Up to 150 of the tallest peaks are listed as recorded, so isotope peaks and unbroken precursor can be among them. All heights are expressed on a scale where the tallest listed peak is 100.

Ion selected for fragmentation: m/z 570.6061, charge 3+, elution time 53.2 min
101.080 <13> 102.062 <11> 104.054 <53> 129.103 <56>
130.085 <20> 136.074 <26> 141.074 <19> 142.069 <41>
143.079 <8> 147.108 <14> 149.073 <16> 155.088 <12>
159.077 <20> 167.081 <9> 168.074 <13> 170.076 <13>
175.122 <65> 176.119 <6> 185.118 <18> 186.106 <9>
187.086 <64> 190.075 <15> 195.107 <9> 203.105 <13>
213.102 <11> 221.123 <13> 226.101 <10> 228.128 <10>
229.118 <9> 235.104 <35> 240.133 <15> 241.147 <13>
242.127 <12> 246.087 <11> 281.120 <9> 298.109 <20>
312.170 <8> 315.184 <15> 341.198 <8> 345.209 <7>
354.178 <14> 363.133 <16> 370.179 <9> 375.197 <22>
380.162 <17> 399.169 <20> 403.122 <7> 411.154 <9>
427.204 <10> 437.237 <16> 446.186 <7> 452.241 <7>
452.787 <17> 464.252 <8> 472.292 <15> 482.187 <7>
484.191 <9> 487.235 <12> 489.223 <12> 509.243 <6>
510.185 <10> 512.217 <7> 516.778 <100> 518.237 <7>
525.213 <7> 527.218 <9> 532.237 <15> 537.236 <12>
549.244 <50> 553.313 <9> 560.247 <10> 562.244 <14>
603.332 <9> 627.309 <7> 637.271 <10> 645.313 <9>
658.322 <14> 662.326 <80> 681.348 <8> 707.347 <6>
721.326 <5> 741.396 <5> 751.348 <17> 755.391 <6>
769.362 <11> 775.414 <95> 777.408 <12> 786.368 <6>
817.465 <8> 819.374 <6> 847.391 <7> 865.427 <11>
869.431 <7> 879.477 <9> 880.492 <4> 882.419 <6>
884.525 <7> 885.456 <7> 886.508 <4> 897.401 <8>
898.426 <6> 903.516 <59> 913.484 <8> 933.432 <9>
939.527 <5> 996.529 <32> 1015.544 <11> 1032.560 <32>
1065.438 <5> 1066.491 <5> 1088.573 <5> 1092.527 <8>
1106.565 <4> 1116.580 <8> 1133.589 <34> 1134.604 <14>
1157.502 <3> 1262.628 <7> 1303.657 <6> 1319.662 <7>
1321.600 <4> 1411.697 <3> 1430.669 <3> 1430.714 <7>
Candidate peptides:
1. MMQGETEKLLNMER: secure
Mods: none
Elemental formula: C69H120N20O24S3
Calculated mass: 1708.7946 Da
Intensity explained: 32%
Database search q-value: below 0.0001
Neutral mass: 1708.796 Da
Assigned peaks:
immonium M 104.054
y1 175.122
y8²⁺ 516.778
y4 549.244
y5-NH3 645.313
y5 662.326
y6 775.414
y7 903.516
y8-NH3 1015.544
y8 1032.560
y9-NH3 1116.580
y9 1133.589
y10 1262.628
y11 1319.662
y12-NH3 1430.714

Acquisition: Source species: Corynebacterium glutamicum ATCC 13032. Recorded for this sample: strain: ATCC 13032; genotype: wild type; material: cells; medium: glucose minimal medium; time: late exponential phase; treatment: regular iron; dose: 36 µM iron. Peptides were generated by digestion with trypsin. Spectra from TripleTOF 6600.